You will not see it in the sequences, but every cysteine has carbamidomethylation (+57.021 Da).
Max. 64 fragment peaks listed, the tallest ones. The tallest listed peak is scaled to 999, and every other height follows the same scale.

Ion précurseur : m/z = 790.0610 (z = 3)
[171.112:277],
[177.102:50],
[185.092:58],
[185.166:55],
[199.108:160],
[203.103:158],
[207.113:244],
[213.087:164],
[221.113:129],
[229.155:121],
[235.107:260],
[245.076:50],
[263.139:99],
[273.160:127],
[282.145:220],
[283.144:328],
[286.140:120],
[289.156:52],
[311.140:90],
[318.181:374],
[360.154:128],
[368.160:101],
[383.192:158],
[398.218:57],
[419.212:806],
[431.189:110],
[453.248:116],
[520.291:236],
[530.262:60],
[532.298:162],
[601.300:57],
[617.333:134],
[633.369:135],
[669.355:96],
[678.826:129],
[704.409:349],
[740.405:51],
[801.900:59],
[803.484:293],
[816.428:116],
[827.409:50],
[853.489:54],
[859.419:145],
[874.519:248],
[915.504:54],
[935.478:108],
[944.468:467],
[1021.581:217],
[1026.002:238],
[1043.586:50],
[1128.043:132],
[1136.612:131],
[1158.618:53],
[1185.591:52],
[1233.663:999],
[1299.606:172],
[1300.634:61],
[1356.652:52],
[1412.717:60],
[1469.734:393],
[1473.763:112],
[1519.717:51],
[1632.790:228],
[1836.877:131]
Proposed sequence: LGFYGLDESDLDKVFHLPTTT (confidence 99%)
Molecular formula: C109H162N24O35; Precursor error: -1.0 ppm; Protein match: 2-oxoglutarate dehydrogenase complex component E1 (OGDH, Q02218); Position in protein: 172-192; Neutral mass: 2367.161 Da; Stretches of unproven order: G5-L6, S9-L11, K13-V14, P18-T19
Peak annotations: 419.21 (y4) | 944.47 (y17²⁺) | 318.18 (b3) | 171.11 (b2) | 1026.00 (y18²⁺) | 532.30 (y5) | 203.10 (y2-H2O) | 859.42 (y15²⁺) | 1128.04 (y20²⁺) | 1836.88 (b16) | 221.11 (y2) | 286.14 (internal GLD) | 816.43 (y7) | 1473.76 (y13) | 368.16 (internal GFY) | 669.36 (y6) | 801.90 (y14²⁺) | 398.22 (internal FHL) | 1158.62 (y10) | 1043.59 (y9)

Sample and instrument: organism=Homo sapiens. Sample conditions: material: lung tissue; clinical group: adjacent non-malignant lung tissue; method: nanoLC-MS/MS, Q Exactive Plus, data-dependent, label-free. Fragmented by HCD.